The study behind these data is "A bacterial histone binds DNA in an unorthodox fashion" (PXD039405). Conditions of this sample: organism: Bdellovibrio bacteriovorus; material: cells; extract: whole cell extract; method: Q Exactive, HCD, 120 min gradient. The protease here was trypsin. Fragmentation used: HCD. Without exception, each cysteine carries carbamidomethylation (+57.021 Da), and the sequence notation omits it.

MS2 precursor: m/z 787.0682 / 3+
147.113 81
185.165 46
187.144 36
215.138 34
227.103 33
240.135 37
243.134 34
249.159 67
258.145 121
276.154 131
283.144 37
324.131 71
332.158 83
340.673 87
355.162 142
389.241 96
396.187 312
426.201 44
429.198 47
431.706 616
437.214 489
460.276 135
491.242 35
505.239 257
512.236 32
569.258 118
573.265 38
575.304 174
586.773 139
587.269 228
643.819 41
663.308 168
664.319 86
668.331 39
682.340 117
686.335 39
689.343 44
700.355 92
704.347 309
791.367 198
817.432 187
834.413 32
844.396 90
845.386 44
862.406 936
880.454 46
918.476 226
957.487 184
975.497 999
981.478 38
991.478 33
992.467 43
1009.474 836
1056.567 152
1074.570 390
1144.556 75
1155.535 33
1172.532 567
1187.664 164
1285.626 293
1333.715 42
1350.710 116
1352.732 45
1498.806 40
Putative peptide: HDALPEQAFYLVGTIEDAIEK
Certainty: secure
Mods: none
Formula: C107H163N25O35
Monoisotopic mass: 2358.1743 Da
Explained intensity: 86%
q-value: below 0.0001
Protein: ATP synthase subunit beta (atpD, Q6MGM7)
Protein positions: 442-462
Residues whose order the peaks leave open: H1-A3, P5-E6
Marked peaks:
y1: 147.11
y2: 276.15
y3: 389.24
y4: 460.28
y5: 575.30
y6: 704.35
y7: 817.43
y8: 918.48
y9: 975.50
y10: 1074.57
y11: 1187.66
y12: 1350.71
b3: 324.13
b4: 437.21
b6: 663.31
b6 2+: 332.16
b7: 791.37
b7 2+: 396.19
b8: 862.41
b8 2+: 431.71
b9: 1009.47
b9 2+: 505.24
b10: 1172.53
b10 2+: 586.77
b11: 1285.63
y2-H2O: 258.15
y6-H2O: 686.34
y9-H2O: 957.49
y10-H2O: 1056.57
b8-H2O: 844.40
b8-NH3: 845.39
a8: 834.41
a9: 981.48
internal TI-CO: 187.14
internal TI: 215.14
internal PE: 227.10
internal IE: 243.13
internal PEQ: 355.16
internal PEQA: 426.20
internal IEDA: 429.20
internal PEQAF: 573.27